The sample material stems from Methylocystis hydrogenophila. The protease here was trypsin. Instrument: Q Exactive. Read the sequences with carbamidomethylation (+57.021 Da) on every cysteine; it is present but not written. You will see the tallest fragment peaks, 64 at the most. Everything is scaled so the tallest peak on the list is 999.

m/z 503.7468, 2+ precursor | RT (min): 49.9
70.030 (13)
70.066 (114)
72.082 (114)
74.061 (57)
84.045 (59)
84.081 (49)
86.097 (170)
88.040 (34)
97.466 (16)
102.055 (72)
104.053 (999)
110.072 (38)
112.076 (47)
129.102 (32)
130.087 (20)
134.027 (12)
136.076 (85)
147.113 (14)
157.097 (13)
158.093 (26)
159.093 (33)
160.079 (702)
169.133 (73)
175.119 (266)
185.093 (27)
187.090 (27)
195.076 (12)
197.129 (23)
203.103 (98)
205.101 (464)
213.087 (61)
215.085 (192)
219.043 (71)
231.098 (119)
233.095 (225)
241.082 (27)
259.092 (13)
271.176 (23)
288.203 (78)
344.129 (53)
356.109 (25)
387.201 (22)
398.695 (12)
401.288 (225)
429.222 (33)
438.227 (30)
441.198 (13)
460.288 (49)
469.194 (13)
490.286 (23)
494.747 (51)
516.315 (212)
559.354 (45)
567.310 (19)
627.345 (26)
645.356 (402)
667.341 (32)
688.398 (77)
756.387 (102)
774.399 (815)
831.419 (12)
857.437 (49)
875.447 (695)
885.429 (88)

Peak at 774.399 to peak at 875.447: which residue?
Observed difference: 101.048. Matching residue: threonine (T). Residue mass: 101.048.

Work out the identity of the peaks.
74.061 -> imm. T, 84.045 -> imm. E-H2O, 86.097 -> imm. L/I, 88.040 -> imm. D, 102.055 -> imm. E, 104.053 -> imm. M, 158.093 -> y1-NH3, 175.119 -> y1, 203.103 -> int(TE-CO), 205.101 -> a2, 213.087 -> int(TE-H2O), 215.085 -> b2-H2O, 231.098 -> int(TE), 233.095 -> b2, 241.082 -> int(EE-H2O), 259.092 -> int(EE), 271.176 -> y2-NH3, 288.203 -> y2, 344.129 -> b3-H2O, 401.288 -> y3, 429.222 -> y7-H2O 2+, 438.227 -> y7 2+, 494.747 -> precursor-H2O 2+, 516.315 -> y4, 627.345 -> y5-H2O, 645.356 -> y5, 756.387 -> y6-H2O, 774.399 -> y6, 857.437 -> y7-H2O, 875.447 -> y7

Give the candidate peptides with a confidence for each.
{"MTEEDLLR": "very strong, 99%"}

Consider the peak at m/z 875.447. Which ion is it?
m/z 875.447 is identified as y7, representing the last 7 residues (TEEDLLR), charge 1+.

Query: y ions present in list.
y1, y2, y3, y4, y5, y6 and y7.